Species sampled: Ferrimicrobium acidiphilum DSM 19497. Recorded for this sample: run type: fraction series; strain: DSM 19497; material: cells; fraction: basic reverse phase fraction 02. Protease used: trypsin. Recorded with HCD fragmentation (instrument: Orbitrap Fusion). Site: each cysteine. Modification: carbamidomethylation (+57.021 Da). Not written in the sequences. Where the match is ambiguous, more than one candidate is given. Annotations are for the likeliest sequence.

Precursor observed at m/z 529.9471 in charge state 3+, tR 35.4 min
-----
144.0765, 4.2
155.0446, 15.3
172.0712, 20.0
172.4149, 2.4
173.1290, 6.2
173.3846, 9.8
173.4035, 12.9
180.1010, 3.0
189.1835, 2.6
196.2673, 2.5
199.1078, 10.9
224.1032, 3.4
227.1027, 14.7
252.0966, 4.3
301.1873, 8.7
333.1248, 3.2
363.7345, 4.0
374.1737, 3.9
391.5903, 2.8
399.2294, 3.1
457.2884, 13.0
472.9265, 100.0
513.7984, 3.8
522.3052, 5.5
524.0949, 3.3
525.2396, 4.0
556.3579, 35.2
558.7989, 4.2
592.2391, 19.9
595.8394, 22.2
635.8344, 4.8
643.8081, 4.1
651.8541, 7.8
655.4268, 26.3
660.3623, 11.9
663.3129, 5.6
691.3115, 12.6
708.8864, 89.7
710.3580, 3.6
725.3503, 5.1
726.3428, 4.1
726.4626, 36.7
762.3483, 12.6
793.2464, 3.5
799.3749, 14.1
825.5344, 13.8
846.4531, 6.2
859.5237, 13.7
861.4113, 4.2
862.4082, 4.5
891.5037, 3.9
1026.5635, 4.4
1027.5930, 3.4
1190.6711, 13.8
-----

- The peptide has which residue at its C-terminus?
  That is lysine (K).

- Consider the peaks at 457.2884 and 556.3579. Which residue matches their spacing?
  The step is 99.0695; valine (V) has residue mass 99.0684 and matches it.

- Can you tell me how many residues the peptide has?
  Its length is 14 residues.

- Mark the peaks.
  {"y3": 301.1873, "y4": 457.2884, "y5": 556.3579, "y6": 655.4268, "y7": 726.4626, "y7(2+)": 363.7345, "y8": 825.5344, "y9(2+)": 522.3052, "y10": 1190.6711, "y10(2+)": 595.8394, "y11(2+)": 660.3623, "y12(2+)": 708.8864, "y12(3+)": 472.9265, "b2": 172.0712, "y11-NH3(2+)": 651.8541, "b2-NH3": 155.0446, "b3-NH3": 252.0966, "a2": 144.0765, "internal PE-CO": 199.1078, "internal PE": 227.1027, "internal PEF": 374.1737, "internal PEFW(+31.99)": 592.2391, "internal PEFW(+31.99)V": 691.3115, "internal PEFW(+31.99)VA": 762.3483}

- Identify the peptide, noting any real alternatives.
  - GNPEFW(+31.99)VAVVRPGK (prob. 90%)